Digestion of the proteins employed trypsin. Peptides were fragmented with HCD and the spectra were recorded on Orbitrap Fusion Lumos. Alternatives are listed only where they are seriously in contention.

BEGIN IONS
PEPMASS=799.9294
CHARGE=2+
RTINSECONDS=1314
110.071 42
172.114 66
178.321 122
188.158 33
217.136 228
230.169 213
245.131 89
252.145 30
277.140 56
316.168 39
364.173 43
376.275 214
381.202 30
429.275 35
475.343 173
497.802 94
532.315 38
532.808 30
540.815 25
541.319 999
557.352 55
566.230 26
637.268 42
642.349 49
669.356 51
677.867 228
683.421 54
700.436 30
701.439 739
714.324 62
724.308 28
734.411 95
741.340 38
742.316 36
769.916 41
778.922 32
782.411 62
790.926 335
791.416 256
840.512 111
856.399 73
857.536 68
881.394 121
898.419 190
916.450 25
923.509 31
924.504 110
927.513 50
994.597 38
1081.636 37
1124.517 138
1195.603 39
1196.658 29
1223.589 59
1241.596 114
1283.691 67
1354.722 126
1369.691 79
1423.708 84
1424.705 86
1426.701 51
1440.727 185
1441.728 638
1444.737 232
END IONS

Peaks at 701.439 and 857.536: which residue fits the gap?
Observed difference: 156.097. Matching residue: arginine (R). Residue mass: 156.101.

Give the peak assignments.
376.275 y1 +K[+229.1629] | 475.343 y2 +V | 701.439 y4 +PE | 857.536 y5 +R | 994.597 y6 +H | 497.802 y6^2 | 1081.636 y7 +S | 541.319 y7^2 | 1196.658 y8 +D | 1283.691 y9 +S | 642.349 y9^2 | 1354.722 y10 +A | 677.867 y10^2 | 734.411 y11^2 +I | 245.131 b2 +MI | 316.168 b3 +A | 742.316 b7 | 898.419 b8 +R | 1124.517 b10 +PE | 1223.589 b11 +V | 840.512 y5-NH3 | 532.315 y7-H2O^2 | 532.808 y7-NH3^2 | 669.356 y10-NH3^2 | 724.308 b7-H2O | 881.394 b8-NH3 | 217.136 a2 | 714.324 a7 | 790.926 parent-H2O^2 | 791.416 parent-NH3^2 | 110.071 immonium H | 230.169 intact tag

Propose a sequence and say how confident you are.
MIASDSHRPEVK[+229.1629] (99%)

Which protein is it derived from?
Bcl-2-associated transcription factor 1 (BCLAF1, Q9NYF8), residues 537 to 548.

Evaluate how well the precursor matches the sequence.
We calculate m/z 799.9297, so the error is -0.4 ppm.